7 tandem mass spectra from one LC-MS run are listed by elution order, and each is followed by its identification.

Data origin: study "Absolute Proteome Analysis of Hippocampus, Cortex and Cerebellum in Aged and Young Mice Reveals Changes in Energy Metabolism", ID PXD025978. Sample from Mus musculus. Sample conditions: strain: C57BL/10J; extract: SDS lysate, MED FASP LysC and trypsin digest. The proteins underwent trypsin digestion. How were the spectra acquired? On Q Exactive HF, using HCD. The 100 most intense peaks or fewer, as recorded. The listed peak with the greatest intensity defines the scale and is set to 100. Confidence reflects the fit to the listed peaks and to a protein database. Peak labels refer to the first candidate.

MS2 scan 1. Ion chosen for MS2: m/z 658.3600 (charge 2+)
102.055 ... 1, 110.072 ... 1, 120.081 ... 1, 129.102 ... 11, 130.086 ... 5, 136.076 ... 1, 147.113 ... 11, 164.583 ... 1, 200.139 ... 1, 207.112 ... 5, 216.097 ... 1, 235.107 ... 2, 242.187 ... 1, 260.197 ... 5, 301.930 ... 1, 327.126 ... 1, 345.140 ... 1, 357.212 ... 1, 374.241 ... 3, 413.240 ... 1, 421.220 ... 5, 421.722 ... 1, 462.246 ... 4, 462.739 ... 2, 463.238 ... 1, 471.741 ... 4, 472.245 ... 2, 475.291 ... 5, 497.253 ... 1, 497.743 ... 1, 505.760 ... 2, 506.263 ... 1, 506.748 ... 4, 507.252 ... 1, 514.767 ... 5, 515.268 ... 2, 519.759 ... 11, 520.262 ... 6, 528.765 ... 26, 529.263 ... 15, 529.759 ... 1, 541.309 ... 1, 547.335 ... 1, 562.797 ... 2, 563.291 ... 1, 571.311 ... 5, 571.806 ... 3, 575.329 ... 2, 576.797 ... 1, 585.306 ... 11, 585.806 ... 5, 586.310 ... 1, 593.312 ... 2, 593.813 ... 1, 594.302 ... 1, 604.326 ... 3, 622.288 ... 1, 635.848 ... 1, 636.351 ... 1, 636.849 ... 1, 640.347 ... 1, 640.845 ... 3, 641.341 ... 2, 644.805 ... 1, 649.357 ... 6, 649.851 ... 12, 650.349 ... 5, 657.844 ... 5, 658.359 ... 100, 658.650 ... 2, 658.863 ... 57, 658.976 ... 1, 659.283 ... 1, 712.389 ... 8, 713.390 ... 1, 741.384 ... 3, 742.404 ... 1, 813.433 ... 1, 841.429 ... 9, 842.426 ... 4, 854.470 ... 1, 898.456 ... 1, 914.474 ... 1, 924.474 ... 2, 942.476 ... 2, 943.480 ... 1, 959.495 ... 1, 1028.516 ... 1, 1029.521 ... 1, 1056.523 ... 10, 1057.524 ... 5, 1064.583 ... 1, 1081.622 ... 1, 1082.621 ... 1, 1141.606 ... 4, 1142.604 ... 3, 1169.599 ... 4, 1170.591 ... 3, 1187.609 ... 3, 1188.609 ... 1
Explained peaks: 102.055 is immonium E, 110.072 is immonium H, 120.081 is immonium F, 129.102 is y1-H2O, 130.086 is y1-NH3, 147.113 is y1, 207.112 is a2, 216.097 is int TN, 235.107 is b2, 242.187 is y2-H2O, 260.197 is y2, 345.140 is int ETN, 357.212 is y3-NH3, 374.241 is y3, 421.220 is b7^2, 421.722 is b7^2 isotope, 462.246 is b4, 462.739 is b8-H2O^2, 463.238 is b8-H2O^2 isotope, 471.741 is b8^2, 472.245 is b8^2 isotope, 475.291 is y4, 519.759 is b9-H2O^2, 520.262 is b9-H2O^2 isotope, 528.765 is b9^2, 529.263 is b9^2 isotope, 541.309 is y9^2, 547.335 is a5, 575.329 is b5, 576.797 is b10-NH3^2, 585.306 is b10^2, 585.806 is b10^2 isotope, 586.310 is b10^2 2nd isotope, 604.326 is y5, 649.357 is precursor-H2O^2, 649.851 is precursor-NH3^2, 650.349 is precursor-NH3^2 isotope, 658.359 is precursor^2, 658.863 is precursor^2 isotope, 712.389 is b6, 713.390 is b6 isotope, 741.384 is y6, 813.433 is a7, 841.429 is b7, 842.426 is b7 isotope, 854.470 is y7, 924.474 is b8-H2O, 942.476 is b8, 943.480 is b8 isotope, 1056.523 is b9, 1057.524 is b9 isotope, 1064.583 is y9-NH3, 1081.622 is y9, 1082.621 is y9 isotope, 1141.606 is a10, 1142.604 is a10 isotope, 1169.599 is b10
Best match: SFARIHETNLK
Match confidence: 99%

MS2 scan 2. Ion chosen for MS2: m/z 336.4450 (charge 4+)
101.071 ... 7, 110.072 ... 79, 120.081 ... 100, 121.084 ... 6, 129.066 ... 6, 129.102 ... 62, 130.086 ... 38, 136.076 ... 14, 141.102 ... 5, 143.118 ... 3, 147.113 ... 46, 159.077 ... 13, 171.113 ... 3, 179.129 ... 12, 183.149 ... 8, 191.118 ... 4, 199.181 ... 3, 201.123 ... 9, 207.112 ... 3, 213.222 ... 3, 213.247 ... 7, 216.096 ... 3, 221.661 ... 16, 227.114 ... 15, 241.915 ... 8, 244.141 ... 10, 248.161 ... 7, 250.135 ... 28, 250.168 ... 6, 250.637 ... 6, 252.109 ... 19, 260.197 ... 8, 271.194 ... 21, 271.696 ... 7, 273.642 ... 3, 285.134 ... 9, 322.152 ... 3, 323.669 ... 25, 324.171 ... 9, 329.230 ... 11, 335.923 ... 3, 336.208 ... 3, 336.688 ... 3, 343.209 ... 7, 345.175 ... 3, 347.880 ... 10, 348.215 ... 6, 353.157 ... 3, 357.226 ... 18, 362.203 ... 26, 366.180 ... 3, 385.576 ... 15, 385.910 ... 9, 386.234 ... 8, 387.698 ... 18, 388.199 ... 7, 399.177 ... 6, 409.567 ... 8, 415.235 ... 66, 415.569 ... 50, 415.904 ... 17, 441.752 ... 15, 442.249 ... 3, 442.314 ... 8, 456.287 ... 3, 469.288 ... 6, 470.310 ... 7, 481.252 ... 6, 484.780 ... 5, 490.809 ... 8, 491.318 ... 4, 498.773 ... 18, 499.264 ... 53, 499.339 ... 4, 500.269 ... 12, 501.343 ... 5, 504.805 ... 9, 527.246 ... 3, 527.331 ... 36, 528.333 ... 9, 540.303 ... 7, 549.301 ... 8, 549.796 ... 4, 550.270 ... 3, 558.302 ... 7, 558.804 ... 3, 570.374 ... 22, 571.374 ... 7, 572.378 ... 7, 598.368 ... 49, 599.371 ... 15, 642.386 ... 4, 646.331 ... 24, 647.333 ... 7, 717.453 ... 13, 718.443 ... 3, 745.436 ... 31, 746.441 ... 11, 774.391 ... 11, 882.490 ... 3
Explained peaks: 101.071 is int GA-CO, 110.072 is immonium H, 120.081 is immonium F, 121.084 is immonium F isotope, 129.066 is int GA, 129.102 is y1-H2O, 130.086 is y1-NH3, 143.118 is int LG-CO, 147.113 is y1, 171.113 is int LG, 216.096 is int NT, 244.141 is int SR, 248.161 is y2, 250.135 is y4^2, 250.637 is y4^2 isotope, 252.109 is int HN, 285.134 is int FH, 323.669 is y5^2, 324.171 is y5^2 isotope, 343.209 is b3, 345.175 is y3-NH3, 353.157 is int HNT, 357.226 is int SRL, 362.203 is y3, 387.698 is y7^2, 388.199 is y7^2 isotope, 399.177 is int FHN, 415.235 is y11^3, 415.569 is y11^3 isotope, 415.904 is y11^3 2nd isotope, 470.310 is int SRLL, 481.252 is y4-H2O, 499.264 is y4, 500.269 is y4 isotope, 646.331 is y5, 647.333 is y5 isotope, 774.391 is y7
Best match: VSRLLGAFHNTK
Match confidence: 99%

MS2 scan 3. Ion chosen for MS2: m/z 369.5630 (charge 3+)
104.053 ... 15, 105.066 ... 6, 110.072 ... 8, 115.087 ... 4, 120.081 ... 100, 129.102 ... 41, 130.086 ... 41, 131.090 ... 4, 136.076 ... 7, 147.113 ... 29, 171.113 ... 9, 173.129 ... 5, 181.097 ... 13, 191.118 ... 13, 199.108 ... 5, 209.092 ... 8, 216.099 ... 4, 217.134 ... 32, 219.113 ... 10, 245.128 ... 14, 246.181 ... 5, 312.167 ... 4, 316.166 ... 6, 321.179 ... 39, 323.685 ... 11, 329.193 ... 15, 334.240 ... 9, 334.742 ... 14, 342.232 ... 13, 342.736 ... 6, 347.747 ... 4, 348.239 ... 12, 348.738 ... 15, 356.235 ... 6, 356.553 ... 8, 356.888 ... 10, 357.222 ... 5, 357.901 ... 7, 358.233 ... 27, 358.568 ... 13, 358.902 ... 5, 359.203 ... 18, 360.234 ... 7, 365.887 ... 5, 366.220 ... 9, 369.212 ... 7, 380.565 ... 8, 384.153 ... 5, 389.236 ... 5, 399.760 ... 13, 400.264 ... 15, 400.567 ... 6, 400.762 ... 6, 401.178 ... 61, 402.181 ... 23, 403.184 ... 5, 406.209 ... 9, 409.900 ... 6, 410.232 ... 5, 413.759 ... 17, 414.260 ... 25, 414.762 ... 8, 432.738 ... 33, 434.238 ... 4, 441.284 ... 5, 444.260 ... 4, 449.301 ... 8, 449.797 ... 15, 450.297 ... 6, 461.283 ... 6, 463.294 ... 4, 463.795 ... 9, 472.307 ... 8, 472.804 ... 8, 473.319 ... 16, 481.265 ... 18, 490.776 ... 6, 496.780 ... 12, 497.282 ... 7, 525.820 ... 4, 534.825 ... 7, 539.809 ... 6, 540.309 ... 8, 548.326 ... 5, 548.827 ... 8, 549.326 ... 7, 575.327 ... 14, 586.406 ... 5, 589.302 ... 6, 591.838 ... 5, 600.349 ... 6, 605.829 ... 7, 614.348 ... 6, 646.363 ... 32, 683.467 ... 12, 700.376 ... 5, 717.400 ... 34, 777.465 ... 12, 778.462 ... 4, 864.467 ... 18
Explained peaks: 129.102 is y1-H2O, 130.086 is y1-NH3, 131.090 is y1-NH3 isotope, 147.113 is y1, 209.092 is b2-NH3, 342.232 is y6^2, 342.736 is y6^2 isotope, 360.234 is y3, 406.209 is b4-H2O, 441.284 is y8^2, 473.319 is y4, 586.406 is y5, 683.467 is y6
Best match: QPPTPLLGRK
Match confidence: 90%

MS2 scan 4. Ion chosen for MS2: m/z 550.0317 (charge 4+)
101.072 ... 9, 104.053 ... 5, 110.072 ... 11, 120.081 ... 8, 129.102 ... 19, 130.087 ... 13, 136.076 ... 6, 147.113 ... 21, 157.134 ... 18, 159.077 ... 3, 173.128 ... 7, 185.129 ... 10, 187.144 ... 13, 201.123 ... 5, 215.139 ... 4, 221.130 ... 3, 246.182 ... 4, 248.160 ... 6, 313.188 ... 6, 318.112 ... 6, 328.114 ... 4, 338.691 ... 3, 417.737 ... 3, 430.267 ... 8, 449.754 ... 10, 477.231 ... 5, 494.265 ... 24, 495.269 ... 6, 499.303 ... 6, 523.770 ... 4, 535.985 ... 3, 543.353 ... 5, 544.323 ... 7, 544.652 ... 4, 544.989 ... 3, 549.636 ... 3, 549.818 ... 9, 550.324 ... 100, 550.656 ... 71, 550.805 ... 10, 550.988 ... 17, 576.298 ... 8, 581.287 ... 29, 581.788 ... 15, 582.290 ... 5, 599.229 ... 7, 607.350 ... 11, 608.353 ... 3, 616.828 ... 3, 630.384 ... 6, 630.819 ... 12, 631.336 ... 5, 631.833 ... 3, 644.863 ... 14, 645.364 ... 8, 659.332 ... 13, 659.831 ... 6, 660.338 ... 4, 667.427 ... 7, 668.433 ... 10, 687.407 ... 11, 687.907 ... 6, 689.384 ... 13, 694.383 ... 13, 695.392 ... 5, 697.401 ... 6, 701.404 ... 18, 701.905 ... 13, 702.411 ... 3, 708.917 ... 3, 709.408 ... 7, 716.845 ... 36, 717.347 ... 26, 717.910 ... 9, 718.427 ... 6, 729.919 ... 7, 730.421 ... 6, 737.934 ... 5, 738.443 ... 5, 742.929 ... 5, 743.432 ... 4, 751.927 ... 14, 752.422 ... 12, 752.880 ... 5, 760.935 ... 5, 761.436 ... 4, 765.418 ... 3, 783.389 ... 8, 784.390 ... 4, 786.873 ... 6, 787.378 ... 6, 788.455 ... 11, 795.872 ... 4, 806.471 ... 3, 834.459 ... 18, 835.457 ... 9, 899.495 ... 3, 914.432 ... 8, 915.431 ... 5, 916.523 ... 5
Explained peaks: 104.053 is immonium M, 110.072 is immonium H, 129.102 is y1-H2O, 130.087 is y1-NH3, 147.113 is y1, 246.182 is y2, 328.114 is int PDD, 338.691 is y6-H2O^2, 417.737 is b8^2, 430.267 is y4-CH4SO, 494.265 is y4, 495.269 is y4 isotope, 499.303 is b5, 523.770 is b10^2, 543.353 is y5-CH4SO, 581.287 is b11^2, 581.788 is b11^2 isotope, 582.290 is b11^2 2nd isotope, 599.229 is int PDDVGD, 607.350 is y5, 608.353 is y5 isotope, 630.384 is y6-CH4SO, 630.819 is b12^2, 659.332 is b13^2, 659.831 is b13^2 isotope, 660.338 is b13^2 2nd isotope, 694.383 is y6, 695.392 is y6 isotope, 697.401 is b7, 716.845 is b14^2, 717.347 is b14^2 isotope, 765.418 is y7, 786.873 is b16-H2O^2, 787.378 is b16-H2O^2 isotope, 795.872 is b16^2, 834.459 is b8, 835.457 is b8 isotope
Best match: GRVSVPTHPDDVGDASLTM[Oxidation]VK
Match confidence: 99%
Apparently also in the isolation window: ALQVLVDQSK (2+, m/z 550.82): 185.129 is b2, 313.188 is b3, 477.231 is y4, 576.298 is y5, 689.384 is y6, 788.455 is y7

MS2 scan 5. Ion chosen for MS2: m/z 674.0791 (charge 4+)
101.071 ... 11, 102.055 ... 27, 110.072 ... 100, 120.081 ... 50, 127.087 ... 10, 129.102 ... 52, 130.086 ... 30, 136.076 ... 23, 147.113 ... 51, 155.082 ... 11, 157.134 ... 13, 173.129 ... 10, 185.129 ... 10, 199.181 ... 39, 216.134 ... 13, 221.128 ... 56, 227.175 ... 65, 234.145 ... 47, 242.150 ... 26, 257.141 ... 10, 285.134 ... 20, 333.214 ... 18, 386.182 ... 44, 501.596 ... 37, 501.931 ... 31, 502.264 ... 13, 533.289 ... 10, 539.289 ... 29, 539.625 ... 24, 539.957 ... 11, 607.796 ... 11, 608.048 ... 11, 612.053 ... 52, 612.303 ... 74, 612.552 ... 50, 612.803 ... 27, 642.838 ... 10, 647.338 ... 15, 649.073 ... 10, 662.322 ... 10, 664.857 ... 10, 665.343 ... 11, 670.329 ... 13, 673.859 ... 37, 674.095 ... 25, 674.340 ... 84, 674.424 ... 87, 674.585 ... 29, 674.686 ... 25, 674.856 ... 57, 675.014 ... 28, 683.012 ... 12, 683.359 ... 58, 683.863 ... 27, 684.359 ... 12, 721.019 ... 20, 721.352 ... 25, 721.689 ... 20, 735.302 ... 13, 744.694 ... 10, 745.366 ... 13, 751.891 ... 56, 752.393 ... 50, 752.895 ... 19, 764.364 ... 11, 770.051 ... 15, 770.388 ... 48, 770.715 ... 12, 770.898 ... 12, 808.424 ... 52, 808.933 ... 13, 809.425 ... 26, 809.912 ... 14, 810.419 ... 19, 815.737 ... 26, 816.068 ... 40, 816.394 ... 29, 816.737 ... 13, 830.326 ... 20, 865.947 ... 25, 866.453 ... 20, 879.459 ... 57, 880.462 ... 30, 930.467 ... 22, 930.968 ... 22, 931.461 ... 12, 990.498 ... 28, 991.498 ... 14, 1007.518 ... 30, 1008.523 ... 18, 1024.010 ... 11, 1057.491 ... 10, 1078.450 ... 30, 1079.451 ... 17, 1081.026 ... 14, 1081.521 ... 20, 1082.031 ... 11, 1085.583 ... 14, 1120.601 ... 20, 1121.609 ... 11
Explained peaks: 101.071 is immonium Q, 102.055 is immonium E, 110.072 is immonium H, 120.081 is immonium F, 129.102 is y1-H2O, 130.086 is y1-NH3, 147.113 is y1, 216.134 is y2-H2O, 221.128 is a2, 234.145 is y2, 257.141 is int FH-CO, 285.134 is int FH, 333.214 is y3, 386.182 is b3, 501.596 is y13^3, 501.931 is y13^3 isotope, 502.264 is y13^3 2nd isotope, 533.289 is y5, 539.289 is y14^3, 539.625 is y14^3 isotope, 539.957 is y14^3 2nd isotope, 612.053 is y21^4, 612.303 is y21^4 isotope, 612.552 is y21^4 2nd isotope, 612.803 is y21^4 3rd isotope, 647.338 is y6, 683.359 is y12^2, 683.863 is y12^2 isotope, 684.359 is y12^2 2nd isotope, 721.019 is b18^3, 721.352 is b18^3 isotope, 721.689 is b18^3 2nd isotope, 735.302 is b6, 744.694 is b19^3, 751.891 is y13^2, 752.393 is y13^2 isotope, 752.895 is y13^2 2nd isotope, 770.051 is y20^3, 808.424 is y14^2, 808.933 is y14^2 isotope, 815.737 is y21^3, 816.068 is y21^3 isotope, 865.947 is y15^2, 866.453 is y15^2 isotope, 930.467 is y16^2, 930.968 is y16^2 isotope, 1078.450 is b9, 1079.451 is b9 isotope, 1081.026 is b18^2, 1081.521 is b18^2 isotope, 1082.031 is b18^2 2nd isotope
Best match: TFHFDSVEDIHSRFQSLNAEVSK
Match confidence: 99%

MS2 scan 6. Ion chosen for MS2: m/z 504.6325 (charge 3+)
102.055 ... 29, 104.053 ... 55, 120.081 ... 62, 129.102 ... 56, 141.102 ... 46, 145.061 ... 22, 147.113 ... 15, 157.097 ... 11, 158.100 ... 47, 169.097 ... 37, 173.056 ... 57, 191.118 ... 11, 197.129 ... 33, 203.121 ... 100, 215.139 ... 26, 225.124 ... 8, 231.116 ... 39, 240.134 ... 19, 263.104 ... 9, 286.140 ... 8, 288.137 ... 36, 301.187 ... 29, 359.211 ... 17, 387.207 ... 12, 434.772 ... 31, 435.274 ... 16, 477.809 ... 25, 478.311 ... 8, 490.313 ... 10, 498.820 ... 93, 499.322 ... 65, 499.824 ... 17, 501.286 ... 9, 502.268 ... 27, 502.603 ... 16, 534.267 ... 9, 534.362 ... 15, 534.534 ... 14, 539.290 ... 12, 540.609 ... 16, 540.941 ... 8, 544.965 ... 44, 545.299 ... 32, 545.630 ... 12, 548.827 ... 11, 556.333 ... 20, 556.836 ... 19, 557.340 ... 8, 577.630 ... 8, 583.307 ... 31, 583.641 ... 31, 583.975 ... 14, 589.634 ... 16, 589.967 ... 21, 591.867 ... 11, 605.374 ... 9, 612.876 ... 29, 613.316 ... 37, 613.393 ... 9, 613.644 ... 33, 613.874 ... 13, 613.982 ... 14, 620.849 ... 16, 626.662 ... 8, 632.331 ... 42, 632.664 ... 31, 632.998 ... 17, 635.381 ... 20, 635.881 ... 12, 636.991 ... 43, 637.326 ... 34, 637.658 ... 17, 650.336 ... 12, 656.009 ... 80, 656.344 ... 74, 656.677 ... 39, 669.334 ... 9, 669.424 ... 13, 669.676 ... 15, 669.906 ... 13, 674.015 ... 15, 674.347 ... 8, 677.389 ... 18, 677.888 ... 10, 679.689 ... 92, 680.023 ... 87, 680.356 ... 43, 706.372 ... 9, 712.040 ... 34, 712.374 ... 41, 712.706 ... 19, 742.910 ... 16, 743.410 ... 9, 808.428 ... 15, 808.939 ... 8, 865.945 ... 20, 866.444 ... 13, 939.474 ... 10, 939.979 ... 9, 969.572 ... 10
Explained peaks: 102.055 is a1, 129.102 is y1-H2O, 147.113 is y1, 215.139 is a2, 225.124 is b2-H2O, 301.187 is y3, 477.809 is y9^2, 478.311 is y9^2 isotope, 591.867 is y11^2, 635.381 is y12^2, 635.881 is y12^2 isotope
Best match: ELSDIALRIVTPGK
Match confidence: 90%

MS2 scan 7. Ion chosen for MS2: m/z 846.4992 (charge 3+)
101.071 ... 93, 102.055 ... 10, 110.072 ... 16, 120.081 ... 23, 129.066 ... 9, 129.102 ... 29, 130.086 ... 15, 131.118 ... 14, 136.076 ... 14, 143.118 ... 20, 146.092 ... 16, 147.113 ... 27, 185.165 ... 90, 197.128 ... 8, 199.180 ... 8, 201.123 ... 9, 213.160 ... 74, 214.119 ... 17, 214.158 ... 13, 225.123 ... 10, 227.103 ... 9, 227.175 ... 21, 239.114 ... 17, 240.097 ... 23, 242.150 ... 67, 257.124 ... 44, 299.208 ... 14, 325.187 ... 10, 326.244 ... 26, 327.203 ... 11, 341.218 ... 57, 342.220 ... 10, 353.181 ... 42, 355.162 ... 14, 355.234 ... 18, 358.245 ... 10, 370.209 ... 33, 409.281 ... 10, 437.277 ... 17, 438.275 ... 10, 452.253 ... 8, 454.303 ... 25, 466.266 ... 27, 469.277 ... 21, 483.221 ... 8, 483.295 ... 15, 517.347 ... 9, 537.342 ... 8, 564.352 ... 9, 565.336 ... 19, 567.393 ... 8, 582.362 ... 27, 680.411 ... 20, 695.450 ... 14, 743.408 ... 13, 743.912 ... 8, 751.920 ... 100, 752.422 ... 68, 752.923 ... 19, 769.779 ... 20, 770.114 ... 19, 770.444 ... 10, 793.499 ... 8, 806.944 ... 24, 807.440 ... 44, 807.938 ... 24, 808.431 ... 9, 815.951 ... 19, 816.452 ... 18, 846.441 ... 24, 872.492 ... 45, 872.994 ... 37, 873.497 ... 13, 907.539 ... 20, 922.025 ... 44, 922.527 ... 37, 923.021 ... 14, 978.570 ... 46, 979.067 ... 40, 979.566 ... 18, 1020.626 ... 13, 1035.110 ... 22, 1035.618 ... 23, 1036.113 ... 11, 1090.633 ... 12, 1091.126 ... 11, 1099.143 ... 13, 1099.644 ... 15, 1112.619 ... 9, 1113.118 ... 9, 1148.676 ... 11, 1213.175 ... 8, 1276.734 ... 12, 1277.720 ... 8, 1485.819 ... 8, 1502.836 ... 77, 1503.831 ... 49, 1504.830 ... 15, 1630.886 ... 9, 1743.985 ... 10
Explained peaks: 101.071 is immonium Q, 102.055 is immonium E, 129.102 is y1-H2O, 130.086 is y1-NH3, 136.076 is immonium Y, 147.113 is y1, 185.165 is a2, 199.180 is int LL-CO, 213.160 is b2, 227.103 is int PE, 227.175 is int LL, 242.150 is int LQ, 257.124 is int QQ, 326.244 is int LLV, 341.218 is b3, 342.220 is b3 isotope, 355.162 is int QPE, 355.234 is int QLL, 370.209 is int LQQ, 438.275 is int VLQP, 452.253 is b4-NH3, 454.303 is int QLLV, 469.277 is b4, 483.221 is int QPEQ, 483.295 is int LQQL, 517.347 is y4, 564.352 is b5-H2O, 565.336 is b5-NH3, 582.362 is b5, 680.411 is y5, 695.450 is b6, 743.408 is y12-NH3^2, 743.912 is y12-NH3^2 isotope, 751.920 is y12^2, 752.422 is y12^2 isotope, 752.923 is y12^2 2nd isotope, 793.499 is y6, 806.944 is y13-H2O^2, 807.440 is y13-NH3^2, 807.938 is y13-NH3^2 isotope, 815.951 is y13^2, 816.452 is y13^2 isotope, 872.492 is y14^2, 872.994 is y14^2 isotope, 873.497 is y14^2 2nd isotope, 907.539 is y7, 922.025 is y15^2, 922.527 is y15^2 isotope, 923.021 is y15^2 2nd isotope, 978.570 is y16^2, 979.067 is y16^2 isotope, 979.566 is y16^2 2nd isotope, 1020.626 is y8, 1035.110 is y17^2, 1035.618 is y17^2 isotope, 1036.113 is y17^2 2nd isotope, 1090.633 is y18-NH3^2, 1091.126 is y18-NH3^2 isotope, 1099.143 is y18^2, 1099.644 is y18^2 isotope, 1148.676 is y9, 1276.734 is y10, 1485.819 is y12-NH3, 1502.836 is y12, 1503.831 is y12 isotope, 1504.830 is y12 2nd isotope, 1630.886 is y13, 1743.985 is y14
Best match: VLQQLLVLQPEQQLNIYRTLK
Match confidence: 99%